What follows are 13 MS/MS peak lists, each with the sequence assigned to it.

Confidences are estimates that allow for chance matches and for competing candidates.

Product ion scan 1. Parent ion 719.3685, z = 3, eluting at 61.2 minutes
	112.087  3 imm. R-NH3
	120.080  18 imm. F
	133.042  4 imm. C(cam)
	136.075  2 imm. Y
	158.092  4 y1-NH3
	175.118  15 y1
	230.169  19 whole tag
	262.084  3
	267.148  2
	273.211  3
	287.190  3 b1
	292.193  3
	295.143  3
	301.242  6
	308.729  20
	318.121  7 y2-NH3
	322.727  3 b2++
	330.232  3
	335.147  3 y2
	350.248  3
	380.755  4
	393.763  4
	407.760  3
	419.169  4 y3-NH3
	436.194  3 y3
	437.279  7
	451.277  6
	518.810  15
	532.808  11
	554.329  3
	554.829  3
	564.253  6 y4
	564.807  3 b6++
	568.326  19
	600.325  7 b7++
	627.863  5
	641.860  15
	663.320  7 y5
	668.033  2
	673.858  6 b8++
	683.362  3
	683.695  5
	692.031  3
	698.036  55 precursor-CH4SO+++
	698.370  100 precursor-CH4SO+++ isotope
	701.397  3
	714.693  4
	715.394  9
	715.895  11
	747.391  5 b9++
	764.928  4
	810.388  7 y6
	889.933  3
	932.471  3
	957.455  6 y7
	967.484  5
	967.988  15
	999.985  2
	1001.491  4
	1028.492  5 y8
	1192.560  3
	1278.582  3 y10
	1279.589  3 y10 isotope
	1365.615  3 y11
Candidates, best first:
  [+229.1629]-GK[+229.1629]M[+15.9949]SSYAFFVQTC[+57.0215]R - 99%
PTMs: a TMT 6/10/11-plex tag on the N-terminus, a TMT 6/10/11-plex tag on K2, oxidation on M3 and carbamidomethylation on C13; Monoisotopic mass: 2155.0960 Da; Cleavages seen: 12 of 13

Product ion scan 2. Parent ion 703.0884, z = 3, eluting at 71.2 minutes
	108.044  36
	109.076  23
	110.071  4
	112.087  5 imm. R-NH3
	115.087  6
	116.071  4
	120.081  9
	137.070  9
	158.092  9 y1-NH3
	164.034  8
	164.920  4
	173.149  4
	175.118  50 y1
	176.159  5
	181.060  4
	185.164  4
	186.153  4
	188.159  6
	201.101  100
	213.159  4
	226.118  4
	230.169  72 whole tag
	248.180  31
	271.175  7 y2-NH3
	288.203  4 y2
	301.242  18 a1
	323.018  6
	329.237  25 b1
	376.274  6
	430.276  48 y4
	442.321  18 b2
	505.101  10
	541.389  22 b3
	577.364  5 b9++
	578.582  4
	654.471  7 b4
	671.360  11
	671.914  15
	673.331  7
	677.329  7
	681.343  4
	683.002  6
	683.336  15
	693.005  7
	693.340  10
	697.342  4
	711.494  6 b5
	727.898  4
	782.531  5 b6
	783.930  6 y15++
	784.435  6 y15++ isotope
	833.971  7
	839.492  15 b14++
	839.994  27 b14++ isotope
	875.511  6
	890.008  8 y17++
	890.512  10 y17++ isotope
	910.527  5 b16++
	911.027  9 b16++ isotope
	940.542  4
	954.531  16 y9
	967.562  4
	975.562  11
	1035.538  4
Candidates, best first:
  [+229.1629]-VLVLGATNRPQALDAALR - 99%
PTMs: a TMT 6/10/11-plex tag on the N-terminus; Monoisotopic mass: 2106.2476 Da; Cleavages seen: 10 of 17; Source protein: ATPase family gene 2 protein homolog A (Afg2a, Q3UMC0); Organism: Mus musculus

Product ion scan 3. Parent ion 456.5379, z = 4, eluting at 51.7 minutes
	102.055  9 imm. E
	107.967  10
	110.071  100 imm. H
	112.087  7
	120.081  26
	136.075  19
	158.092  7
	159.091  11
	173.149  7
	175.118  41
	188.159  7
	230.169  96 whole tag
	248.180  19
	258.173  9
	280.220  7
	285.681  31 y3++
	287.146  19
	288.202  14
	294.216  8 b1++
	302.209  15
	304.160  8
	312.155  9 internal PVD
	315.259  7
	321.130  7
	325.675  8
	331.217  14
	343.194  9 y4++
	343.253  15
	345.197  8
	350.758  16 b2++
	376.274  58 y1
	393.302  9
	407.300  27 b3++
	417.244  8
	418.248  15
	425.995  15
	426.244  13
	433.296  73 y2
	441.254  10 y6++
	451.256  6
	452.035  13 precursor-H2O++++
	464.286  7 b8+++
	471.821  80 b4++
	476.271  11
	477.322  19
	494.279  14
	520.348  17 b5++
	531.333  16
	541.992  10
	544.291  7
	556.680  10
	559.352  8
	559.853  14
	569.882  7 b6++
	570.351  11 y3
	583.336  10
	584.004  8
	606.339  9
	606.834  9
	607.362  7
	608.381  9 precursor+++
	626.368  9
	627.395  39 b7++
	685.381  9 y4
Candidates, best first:
  [+229.1629]-K[+229.1629]LLEPVDHGK[+229.1629] - 99%
PTMs: a TMT 6/10/11-plex tag on the N-terminus, a TMT 6/10/11-plex tag on K1 and a TMT 6/10/11-plex tag on K10; Monoisotopic mass: 1822.1285 Da; Cleavages seen: 9 of 9; Source protein: Probable ATP-dependent RNA helicase DDX46 (Ddx46, Q569Z5); Organism: Mus musculus

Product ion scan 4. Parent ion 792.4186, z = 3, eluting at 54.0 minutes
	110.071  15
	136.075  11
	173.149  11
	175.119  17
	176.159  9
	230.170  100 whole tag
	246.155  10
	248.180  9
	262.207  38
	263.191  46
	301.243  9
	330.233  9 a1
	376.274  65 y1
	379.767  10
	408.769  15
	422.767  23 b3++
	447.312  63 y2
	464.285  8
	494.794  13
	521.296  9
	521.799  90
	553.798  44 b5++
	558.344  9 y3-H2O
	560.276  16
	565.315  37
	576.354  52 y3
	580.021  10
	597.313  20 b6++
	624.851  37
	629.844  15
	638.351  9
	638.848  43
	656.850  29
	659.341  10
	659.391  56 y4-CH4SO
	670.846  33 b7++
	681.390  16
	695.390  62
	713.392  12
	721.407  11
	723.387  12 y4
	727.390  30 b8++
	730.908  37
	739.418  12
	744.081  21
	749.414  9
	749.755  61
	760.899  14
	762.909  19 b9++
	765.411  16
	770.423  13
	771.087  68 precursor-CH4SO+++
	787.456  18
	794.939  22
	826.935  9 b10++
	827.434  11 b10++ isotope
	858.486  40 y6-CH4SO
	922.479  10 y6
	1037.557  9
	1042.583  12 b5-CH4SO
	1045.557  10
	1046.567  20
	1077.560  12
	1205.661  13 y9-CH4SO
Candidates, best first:
  [+229.1629]-QK[+229.1629]EM[+15.9949]DSFLAQM[+15.9949]EAK[+229.1629] - 99%
PTMs: a TMT 6/10/11-plex tag on the N-terminus, a TMT 6/10/11-plex tag on K2, oxidation on M4, oxidation on M11 and a TMT 6/10/11-plex tag on K14; Monoisotopic mass: 2374.2481 Da; Cleavages seen: 10 of 13; Source protein: DnaJ homolog subfamily C member 9 (Dnajc9, Q91WN1); Organism: Mus musculus

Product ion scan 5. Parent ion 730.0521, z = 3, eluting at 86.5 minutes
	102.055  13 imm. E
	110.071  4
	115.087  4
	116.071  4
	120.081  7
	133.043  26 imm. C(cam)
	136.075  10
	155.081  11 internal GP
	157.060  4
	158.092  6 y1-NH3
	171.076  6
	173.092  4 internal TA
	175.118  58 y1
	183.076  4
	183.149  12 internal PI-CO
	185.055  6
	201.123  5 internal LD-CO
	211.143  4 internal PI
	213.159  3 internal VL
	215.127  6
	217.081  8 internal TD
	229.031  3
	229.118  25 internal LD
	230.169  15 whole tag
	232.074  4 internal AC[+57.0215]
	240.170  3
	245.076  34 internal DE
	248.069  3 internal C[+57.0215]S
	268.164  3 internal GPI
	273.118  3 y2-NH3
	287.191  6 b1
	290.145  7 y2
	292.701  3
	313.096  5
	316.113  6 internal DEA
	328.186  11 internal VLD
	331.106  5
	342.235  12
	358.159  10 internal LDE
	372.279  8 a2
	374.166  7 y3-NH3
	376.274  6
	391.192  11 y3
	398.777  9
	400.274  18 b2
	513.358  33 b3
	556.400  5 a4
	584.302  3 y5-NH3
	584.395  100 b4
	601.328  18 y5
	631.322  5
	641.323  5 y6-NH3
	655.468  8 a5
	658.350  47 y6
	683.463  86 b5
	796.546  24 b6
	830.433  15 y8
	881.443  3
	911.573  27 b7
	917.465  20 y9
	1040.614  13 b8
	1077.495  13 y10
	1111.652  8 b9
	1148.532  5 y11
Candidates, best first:
  [+229.1629]-GILAVLDEAC[+57.0215]STAGPITDR - 99%
PTMs: a TMT 6/10/11-plex tag on the N-terminus and carbamidomethylation on C10; Monoisotopic mass: 2187.1408 Da; Cleavages seen: 16 of 18; Source protein: Unconventional myosin-Ig (Myo1g, Q5SUA5); Organism: Mus musculus

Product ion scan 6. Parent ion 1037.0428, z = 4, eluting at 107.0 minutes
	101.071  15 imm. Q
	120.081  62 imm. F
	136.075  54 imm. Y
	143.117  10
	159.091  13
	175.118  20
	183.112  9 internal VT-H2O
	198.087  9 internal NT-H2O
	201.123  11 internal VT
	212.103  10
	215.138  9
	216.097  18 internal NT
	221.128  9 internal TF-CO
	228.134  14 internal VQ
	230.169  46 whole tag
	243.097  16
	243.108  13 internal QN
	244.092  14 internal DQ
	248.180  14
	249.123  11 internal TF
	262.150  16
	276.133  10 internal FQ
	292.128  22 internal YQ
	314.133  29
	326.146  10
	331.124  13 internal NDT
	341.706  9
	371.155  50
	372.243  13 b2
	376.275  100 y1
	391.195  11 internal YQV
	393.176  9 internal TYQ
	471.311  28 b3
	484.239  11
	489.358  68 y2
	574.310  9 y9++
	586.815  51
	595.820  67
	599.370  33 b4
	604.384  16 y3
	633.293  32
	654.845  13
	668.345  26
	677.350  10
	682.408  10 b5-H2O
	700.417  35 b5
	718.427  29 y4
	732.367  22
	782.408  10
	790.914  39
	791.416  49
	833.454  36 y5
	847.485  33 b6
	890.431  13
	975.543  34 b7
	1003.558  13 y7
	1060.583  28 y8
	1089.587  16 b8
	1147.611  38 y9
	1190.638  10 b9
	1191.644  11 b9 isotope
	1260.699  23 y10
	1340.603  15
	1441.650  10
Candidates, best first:
  [+229.1629]-AAVQTFQNTYQVLAVTFNDTSDQIISGGIDNDIK[+229.1629] - 99%
PTMs: a TMT 6/10/11-plex tag on the N-terminus and a TMT 6/10/11-plex tag on K34; Monoisotopic mass: 4144.1370 Da; Cleavages seen: 17 of 33; Source protein: U5 small nuclear ribonucleoprotein 40 kDa protein (Snrnp40, Q6PE01); Organism: Mus musculus

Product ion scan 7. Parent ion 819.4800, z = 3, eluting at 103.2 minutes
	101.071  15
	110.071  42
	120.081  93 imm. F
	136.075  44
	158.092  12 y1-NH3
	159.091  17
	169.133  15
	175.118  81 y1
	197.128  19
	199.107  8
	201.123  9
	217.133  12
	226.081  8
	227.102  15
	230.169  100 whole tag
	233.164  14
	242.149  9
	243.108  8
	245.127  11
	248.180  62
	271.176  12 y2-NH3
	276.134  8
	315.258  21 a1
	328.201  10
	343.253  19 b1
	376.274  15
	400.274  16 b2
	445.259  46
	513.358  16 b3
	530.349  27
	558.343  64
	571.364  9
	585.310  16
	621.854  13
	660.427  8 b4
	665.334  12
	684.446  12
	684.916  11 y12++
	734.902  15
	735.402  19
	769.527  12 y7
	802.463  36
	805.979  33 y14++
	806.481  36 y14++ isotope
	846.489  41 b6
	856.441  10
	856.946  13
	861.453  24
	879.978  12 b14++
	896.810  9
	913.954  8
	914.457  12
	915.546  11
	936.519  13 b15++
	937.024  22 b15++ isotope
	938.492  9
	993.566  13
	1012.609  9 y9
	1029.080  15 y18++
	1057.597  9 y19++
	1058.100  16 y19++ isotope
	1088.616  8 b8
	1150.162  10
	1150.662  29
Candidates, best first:
  [+229.1629]-IGLFADIELSRNEALIALLR - 99%
PTMs: a TMT 6/10/11-plex tag on the N-terminus; Monoisotopic mass: 2455.4365 Da; Cleavages seen: 11 of 19; Source protein: Plastin-2 (Lcp1, Q61233); Organism: Mus musculus

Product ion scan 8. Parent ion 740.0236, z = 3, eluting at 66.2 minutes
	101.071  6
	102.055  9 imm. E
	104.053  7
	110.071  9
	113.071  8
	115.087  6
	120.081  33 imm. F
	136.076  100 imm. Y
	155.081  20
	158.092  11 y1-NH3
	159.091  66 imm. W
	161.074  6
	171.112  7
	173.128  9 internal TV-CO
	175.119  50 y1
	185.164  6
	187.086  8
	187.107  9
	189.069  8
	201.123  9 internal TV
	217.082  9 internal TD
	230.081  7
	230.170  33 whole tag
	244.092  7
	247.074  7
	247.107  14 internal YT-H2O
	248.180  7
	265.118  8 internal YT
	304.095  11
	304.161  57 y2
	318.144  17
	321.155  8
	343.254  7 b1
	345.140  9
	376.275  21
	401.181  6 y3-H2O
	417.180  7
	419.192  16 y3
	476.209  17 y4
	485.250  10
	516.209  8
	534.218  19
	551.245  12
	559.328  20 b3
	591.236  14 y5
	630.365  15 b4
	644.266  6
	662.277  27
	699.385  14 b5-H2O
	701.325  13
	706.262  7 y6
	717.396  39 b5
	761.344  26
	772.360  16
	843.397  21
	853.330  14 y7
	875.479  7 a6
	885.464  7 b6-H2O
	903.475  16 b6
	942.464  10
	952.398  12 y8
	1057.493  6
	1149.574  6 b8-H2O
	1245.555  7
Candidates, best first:
  [+229.1629]-LTDASWYTVVFDDGDER - 90%
PTMs: a TMT 6/10/11-plex tag on the N-terminus; Monoisotopic mass: 2217.0429 Da; Cleavages seen: 13 of 16; Source protein: AT-rich interactive domain-containing protein 4A (Arid4a, F8VPQ2); Organism: Mus musculus

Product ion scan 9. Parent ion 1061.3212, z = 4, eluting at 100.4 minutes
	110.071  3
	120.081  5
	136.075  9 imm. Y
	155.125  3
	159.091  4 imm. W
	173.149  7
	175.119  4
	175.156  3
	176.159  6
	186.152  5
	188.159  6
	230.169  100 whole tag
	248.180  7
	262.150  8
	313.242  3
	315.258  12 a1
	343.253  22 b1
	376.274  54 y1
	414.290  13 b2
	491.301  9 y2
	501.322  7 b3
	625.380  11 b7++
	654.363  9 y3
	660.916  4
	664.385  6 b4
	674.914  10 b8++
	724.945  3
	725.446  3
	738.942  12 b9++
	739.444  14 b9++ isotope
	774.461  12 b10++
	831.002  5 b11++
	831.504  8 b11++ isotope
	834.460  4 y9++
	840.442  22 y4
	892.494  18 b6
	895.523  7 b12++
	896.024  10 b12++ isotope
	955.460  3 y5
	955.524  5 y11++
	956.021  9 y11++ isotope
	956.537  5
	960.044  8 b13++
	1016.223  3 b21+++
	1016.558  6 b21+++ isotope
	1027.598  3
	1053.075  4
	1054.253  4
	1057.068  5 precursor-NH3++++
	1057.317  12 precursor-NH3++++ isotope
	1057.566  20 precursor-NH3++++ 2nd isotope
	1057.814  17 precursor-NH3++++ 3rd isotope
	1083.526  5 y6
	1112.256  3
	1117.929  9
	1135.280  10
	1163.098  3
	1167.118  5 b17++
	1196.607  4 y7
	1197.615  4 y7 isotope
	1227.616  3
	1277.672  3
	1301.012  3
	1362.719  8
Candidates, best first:
  [+229.1629]-LASYLDK[+229.1629]VQALEEANNDLENK[+229.1629]IQDWYDK[+229.1629] - 99%
PTMs: a TMT 6/10/11-plex tag on the N-terminus, a TMT 6/10/11-plex tag on K7, a TMT 6/10/11-plex tag on K21 and a TMT 6/10/11-plex tag on K28; Monoisotopic mass: 4241.2667 Da; Cleavages seen: 21 of 27; Source protein: Keratin, type I cytoskeletal 9 (KRT9, P35527); Organism: Homo sapiens

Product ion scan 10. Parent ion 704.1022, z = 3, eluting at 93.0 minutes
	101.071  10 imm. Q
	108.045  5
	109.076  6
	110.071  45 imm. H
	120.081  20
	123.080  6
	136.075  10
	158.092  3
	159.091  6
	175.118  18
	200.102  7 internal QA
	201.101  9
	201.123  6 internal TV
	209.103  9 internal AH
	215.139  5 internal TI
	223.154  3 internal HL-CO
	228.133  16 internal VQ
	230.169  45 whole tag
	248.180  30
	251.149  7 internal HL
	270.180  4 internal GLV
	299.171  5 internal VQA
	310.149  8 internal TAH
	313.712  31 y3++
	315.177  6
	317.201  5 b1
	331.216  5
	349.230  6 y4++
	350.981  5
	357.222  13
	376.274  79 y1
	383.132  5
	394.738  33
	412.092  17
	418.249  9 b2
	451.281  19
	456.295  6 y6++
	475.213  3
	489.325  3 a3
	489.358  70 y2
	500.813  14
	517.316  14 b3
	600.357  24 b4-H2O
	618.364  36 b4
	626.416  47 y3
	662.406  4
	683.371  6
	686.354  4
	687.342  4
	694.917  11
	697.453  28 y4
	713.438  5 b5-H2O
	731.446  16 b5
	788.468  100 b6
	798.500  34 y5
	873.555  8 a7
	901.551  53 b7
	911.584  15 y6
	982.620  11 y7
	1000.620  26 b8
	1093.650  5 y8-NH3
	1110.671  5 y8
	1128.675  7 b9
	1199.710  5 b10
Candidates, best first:
  [+229.1629]-STVTIGLVQALTAHLK[+229.1629] - 99%
PTMs: a TMT 6/10/11-plex tag on the N-terminus and a TMT 6/10/11-plex tag on K16; Monoisotopic mass: 2109.2927 Da; Cleavages seen: 15 of 15; Source protein: Monofunctional C1-tetrahydrofolate synthase, mitochondrial (Mthfd1l, Q3V3R1); Organism: Mus musculus

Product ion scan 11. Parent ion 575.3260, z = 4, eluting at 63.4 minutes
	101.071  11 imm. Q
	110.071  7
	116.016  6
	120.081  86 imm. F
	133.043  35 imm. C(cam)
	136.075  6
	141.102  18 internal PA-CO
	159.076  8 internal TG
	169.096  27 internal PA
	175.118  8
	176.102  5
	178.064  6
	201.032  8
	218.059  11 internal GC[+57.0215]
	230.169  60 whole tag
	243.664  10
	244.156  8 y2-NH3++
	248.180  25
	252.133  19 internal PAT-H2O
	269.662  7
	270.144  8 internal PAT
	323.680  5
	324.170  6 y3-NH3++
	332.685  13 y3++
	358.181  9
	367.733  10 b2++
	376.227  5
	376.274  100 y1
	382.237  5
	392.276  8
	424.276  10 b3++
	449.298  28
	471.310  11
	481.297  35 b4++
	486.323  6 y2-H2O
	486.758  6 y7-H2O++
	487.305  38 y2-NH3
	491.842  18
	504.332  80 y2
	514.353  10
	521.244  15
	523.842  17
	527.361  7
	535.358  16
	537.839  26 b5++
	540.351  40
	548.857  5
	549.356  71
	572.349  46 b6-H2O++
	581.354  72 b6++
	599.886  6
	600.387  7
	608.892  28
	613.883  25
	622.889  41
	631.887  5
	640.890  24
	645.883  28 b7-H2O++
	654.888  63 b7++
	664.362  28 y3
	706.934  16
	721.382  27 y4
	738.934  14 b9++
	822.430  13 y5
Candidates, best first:
  [+229.1629]-M[+15.9949]K[+229.1629]LNISFPATGC[+57.0215]QK[+229.1629] - 99%
PTMs: a TMT 6/10/11-plex tag on the N-terminus, oxidation on M1, a TMT 6/10/11-plex tag on K2, carbamidomethylation on C12 and a TMT 6/10/11-plex tag on K14; Monoisotopic mass: 2297.2844 Da; Cleavages seen: 11 of 13; Source protein: Small ribosomal subunit protein eS6 (Rps6, P62754); Organism: Mus musculus

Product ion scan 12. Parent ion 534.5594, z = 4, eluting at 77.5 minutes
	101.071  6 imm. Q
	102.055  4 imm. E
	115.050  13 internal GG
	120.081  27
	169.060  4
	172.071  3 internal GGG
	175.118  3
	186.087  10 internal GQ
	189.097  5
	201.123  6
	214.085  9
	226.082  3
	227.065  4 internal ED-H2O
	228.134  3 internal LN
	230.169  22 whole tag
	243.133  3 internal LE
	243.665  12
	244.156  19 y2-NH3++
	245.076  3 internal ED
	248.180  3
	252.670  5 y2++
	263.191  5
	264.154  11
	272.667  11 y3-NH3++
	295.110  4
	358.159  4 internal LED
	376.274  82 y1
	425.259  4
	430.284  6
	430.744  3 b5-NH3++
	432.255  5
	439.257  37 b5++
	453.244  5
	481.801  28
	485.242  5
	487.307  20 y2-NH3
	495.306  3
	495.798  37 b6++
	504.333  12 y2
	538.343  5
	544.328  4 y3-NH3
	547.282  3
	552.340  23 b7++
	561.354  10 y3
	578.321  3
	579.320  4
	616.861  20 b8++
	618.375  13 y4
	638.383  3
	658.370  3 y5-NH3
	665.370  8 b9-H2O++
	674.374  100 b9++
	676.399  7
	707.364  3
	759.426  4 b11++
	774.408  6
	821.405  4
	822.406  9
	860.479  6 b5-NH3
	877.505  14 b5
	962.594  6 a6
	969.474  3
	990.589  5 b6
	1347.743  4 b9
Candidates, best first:
  [+229.1629]-RYTLNILEDIGGGQK[+229.1629] - 99%
PTMs: a TMT 6/10/11-plex tag on the N-terminus and a TMT 6/10/11-plex tag on K15; Monoisotopic mass: 2134.2152 Da; Cleavages seen: 9 of 14; Source protein: Plastin-2 (Lcp1, Q61233); Organism: Mus musculus

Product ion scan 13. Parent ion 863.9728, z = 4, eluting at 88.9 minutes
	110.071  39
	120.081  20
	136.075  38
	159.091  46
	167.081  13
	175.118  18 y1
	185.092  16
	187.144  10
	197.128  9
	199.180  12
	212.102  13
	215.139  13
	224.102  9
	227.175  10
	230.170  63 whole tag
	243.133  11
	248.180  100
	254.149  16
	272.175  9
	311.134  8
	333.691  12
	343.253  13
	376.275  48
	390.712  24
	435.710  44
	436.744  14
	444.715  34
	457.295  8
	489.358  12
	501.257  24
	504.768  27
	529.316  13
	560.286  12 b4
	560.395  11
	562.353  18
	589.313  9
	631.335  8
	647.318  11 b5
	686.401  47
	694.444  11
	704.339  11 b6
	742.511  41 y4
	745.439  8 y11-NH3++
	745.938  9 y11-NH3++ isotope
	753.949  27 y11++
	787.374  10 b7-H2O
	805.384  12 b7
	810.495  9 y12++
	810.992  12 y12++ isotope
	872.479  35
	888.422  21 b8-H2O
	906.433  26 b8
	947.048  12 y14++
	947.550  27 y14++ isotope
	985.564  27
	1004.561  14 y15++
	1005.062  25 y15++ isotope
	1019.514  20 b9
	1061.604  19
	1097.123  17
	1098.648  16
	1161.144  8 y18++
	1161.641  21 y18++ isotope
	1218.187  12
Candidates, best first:
  [+229.1629]-DGSASGTTLLEALDC[+57.0215]ILPPTRPTDK[+229.1629]PLR - 90%
PTMs: a TMT 6/10/11-plex tag on the N-terminus, carbamidomethylation on C15 and a TMT 6/10/11-plex tag on K25; Monoisotopic mass: 3451.8750 Da; Cleavages seen: 13 of 27; Source protein: Elongation factor 1-alpha 1 (Eef1a1, P10126); Organism: Mus musculus

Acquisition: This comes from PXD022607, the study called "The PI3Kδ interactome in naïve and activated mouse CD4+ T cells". The sample analysed here came from Mus musculus. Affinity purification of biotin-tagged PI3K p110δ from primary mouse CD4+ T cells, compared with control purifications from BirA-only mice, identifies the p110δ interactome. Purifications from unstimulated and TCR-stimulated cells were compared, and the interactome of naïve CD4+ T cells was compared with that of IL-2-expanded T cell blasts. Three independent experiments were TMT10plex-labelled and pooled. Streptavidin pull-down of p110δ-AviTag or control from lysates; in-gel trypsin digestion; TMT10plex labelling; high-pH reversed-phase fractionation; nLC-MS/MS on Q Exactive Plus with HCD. Conditions of this sample: material: CD4+ T cell blasts; extract: streptavidin affinity purification; mixed: p110δ-AviTag vs control pull-down, unstimulated vs TCR-stimulated. For digestion, trypsin was used. Mass spectrometer Q Exactive Plus, fragmentation HCD.